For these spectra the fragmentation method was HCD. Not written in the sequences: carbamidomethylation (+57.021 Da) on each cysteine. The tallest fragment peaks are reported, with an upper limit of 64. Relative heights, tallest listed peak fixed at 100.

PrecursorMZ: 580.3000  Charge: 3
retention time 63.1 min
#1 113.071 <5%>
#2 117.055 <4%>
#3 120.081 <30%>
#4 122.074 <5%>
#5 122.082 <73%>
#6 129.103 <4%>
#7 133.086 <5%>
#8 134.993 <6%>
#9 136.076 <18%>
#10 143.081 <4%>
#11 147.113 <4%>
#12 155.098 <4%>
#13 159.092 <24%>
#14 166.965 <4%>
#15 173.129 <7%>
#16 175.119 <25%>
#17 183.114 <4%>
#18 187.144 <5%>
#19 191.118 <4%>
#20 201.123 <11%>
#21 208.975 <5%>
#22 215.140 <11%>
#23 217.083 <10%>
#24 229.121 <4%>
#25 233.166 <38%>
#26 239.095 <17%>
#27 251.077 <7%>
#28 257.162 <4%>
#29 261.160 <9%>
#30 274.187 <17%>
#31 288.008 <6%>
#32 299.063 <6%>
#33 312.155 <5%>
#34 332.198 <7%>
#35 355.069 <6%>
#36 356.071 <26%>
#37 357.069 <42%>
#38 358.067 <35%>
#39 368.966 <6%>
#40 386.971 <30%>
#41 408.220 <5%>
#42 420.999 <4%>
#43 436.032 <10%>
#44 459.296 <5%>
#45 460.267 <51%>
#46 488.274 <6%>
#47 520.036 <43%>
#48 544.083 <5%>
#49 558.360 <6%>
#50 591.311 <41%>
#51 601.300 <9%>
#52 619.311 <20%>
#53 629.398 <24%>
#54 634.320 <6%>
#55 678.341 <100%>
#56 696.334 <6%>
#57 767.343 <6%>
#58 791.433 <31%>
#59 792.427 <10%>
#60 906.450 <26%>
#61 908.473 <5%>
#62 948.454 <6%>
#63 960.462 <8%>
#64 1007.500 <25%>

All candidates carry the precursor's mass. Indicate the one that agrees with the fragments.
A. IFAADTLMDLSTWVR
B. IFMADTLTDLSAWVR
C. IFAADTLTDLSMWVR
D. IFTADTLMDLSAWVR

IFAADTLTDLSMWVR, candidate C. Matched b and y ion counts: 7 for A, 4 for B, 11 for C and 4 for D.

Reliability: confident, 99%
Peak annotations: 175.119 y1; 274.187 y2; 460.267 y3; 591.311 y4; 678.341 y5; 791.433 y6; 906.450 y7; 1007.500 y8; 261.160 b2; 332.198 b3; 619.311 b6; 257.162 y2-NH3; 601.300 b6-H2O; 233.166 a2; 143.081 AA internal; 173.129 LS-CO internal; 183.114 LS-H2O internal; 187.144 TL-CO internal; 201.123 LS internal; 215.140 TL internal; 217.083 DT internal; 229.121 DL internal; 120.081 immonium F; 159.092 immonium W